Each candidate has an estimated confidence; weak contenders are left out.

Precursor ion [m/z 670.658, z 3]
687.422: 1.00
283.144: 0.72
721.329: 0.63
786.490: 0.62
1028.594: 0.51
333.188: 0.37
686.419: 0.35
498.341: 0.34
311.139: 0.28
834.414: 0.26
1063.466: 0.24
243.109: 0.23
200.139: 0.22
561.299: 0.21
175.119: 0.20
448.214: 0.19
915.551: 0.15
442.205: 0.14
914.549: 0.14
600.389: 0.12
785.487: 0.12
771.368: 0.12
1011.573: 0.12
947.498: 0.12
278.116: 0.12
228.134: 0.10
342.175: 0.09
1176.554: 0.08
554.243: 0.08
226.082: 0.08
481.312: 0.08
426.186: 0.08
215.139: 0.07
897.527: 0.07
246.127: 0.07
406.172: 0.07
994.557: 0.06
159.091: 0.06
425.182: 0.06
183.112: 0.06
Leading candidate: NLNEK[+57.0215]DYELLC[+57.0215]LDGTR [35%] / NLNEKD[+57.0215]YELLC[+57.0215]LDGTR [15%] / NLNE[+57.0215]KDYELLC[+57.0215]LDGTR [15%] / other [35%]
Fragment ions (first sequence): 175.119 is y1; 200.139 is a2; 228.134 is b2; 333.188 is y3; 342.175 is b3; 448.214 is y4; 561.299 is y5; 721.329 is y6; 771.368 is b6; 834.414 is y7; 947.498 is y8; 1063.466 is b8; 1176.554 is b9

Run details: Organism(s): Homo sapiens. Recorded for this sample: material: cerebrospinal fluid. Proteolysis was carried out with trypsin. Which instrument? Q Exactive. Charge deconvolution was applied to those fragments whose charge was readable.